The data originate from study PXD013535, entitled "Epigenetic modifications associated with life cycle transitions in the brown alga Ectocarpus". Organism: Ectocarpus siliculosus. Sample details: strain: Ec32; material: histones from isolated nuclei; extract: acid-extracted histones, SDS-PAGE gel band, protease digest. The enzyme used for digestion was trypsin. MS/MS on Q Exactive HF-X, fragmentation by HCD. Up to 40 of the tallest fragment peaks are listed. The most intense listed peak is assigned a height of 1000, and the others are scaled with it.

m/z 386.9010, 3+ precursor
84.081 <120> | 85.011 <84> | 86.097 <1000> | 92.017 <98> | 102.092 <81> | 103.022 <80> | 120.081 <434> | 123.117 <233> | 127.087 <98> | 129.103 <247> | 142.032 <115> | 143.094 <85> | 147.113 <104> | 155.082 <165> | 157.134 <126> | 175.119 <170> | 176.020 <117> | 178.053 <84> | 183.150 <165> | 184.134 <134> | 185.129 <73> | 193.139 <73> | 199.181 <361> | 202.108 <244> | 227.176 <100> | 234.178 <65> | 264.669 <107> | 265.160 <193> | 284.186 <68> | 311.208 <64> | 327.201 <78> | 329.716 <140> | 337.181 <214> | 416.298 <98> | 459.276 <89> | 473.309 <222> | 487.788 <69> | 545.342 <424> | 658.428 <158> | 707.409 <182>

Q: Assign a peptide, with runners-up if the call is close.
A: IAGPISFPTKK (0.99)

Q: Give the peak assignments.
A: y1+ 147.113, y4+ 473.309, y6+ 707.409, y8++ 459.276, y9++ 487.788, b2+ 185.129, y1-H2O+ 129.103, a2+ 157.134, int PTK 327.201, imm. K-NH3 84.081, imm. L/I 86.097, imm. F 120.081